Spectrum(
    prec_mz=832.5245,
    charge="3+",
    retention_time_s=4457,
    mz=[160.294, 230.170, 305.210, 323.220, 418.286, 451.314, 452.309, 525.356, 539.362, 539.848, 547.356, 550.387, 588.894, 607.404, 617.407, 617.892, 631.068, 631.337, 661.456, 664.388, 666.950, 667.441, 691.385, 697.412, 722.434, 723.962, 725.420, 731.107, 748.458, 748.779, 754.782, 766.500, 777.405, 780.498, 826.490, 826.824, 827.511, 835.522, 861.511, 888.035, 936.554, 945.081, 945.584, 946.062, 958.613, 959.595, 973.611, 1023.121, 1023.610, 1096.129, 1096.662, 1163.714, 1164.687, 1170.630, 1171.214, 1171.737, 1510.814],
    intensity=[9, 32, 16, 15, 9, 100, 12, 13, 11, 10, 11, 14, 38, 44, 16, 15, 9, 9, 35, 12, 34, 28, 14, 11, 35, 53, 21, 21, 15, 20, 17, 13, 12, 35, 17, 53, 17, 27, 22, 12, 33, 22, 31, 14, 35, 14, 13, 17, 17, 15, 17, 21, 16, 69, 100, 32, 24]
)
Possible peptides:
  (+304.21)-GK(+304.21)LGLVGVNLTLDGVK(+304.21) [99%]
PTMs: a TMTpro tag on the N-terminus, a TMTpro tag on K2 and a TMTpro tag on K16; Chemical formula: C95[13C]21H202N22[15N]6O30; Calculated mass: 2494.5668 Da; Error: -6.1 ppm; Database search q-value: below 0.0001; Protein: ATP-citrate synthase (ACLY, P53396); Organism: Homo sapiens; Precursor neutral mass: 2494.552 Da; Order not fixed by the main ion series: G1-L5
Fragment ions: 451.314 = y1 +K(+304.21), 550.387 = y2 +V, 607.404 = y3 +G, 722.434 = y4 +D, 835.522 = y5 +L, 936.554 = y6 +T, 1163.714 = y8 +NL, 539.362 = b5++, 588.894 = b6++ +V, 617.407 = b7++ +G, 666.950 = b8++ +V, 723.962 = b9++ +N, 780.498 = b10++ +L, 945.081 = b13++ +TLD, 973.611 = b14++ +G, 1023.121 = b15++ +V, 305.210 = intact tag, 945.584 = b13++ 13C

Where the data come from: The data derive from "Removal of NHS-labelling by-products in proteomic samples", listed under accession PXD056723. Organisms in this study: Homo sapiens and Bos taurus. Sample conditions: strain: Expi293; material: cell line tryptic peptides; treatment: Tris quench. The proteins were cleaved with trypsin. These are HCD spectra acquired on Orbitrap Ascend.